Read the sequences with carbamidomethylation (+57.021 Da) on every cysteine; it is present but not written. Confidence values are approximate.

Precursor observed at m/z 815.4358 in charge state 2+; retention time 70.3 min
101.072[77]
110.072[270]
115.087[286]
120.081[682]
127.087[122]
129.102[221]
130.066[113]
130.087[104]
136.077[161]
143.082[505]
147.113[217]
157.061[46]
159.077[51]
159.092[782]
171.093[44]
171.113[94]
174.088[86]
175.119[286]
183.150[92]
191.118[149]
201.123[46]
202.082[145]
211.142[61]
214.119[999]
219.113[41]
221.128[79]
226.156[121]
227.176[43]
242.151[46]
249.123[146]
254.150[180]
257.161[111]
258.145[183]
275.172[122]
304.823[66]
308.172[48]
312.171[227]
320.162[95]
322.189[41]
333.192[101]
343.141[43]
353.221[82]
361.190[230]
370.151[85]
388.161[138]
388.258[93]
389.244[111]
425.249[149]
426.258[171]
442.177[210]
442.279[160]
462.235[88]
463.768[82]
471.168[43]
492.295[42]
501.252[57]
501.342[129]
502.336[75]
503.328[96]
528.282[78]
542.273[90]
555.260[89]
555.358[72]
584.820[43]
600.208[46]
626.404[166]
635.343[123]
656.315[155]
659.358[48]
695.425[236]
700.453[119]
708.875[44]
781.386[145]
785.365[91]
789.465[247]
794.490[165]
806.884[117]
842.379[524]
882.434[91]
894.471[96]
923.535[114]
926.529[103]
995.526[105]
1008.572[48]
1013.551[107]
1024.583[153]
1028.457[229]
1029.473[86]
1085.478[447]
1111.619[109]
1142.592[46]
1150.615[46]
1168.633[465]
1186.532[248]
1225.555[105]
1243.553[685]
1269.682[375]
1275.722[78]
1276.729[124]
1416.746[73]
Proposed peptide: [Carbamyl]-VAFTGSTEVGHLIQK (confidence 99%)
Modified residues: carbamylation on the N-terminus | Chemical formula: C72H116N20O23 | Matched intensity: 42% | Backbone bonds with an ion: 13 of 14 | Protein: Aldehyde dehydrogenase X, mitochondrial (ALDH1B1, P30837) | Organism: Homo sapiens | Order taken from the database: G10-H11
Fragment matches: 101.072 = immonium Q; 110.072 = immonium H; 115.087 = a1; 120.081 = immonium F; 129.102 = y1-H2O; 130.087 = y1-NH3; 143.082 = b1; 147.113 = y1; 214.119 = b2; 257.161 = y2-H2O; 258.145 = y2-NH3; 275.172 = y2; 308.172 = internal-GHL; 320.162 = internal-AFT; 333.192 = a3; 361.190 = b3; 388.258 = y3; 462.235 = b4; 492.295 = internal-HLIQ; 501.252 = b5-H2O; 501.342 = y4; 584.820 = y11^2; 635.343 = y12^2; 695.425 = y6; 708.875 = y13^2; 794.490 = y7; 923.535 = y8; 1024.583 = y9; 1111.619 = y10; 1150.615 = y11-H2O; 1168.633 = y11; 1269.682 = y12; 1416.746 = y13

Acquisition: The sample was obtained from Homo sapiens. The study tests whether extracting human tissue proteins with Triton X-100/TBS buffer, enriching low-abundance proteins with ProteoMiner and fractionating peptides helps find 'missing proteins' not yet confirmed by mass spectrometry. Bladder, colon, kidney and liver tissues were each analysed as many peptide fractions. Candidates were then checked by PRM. Recorded for this sample: material: liver tissue; method: LC-MS/MS, Q Exactive HF. Proteins were digested with trypsin. Which fragmentation method? HCD.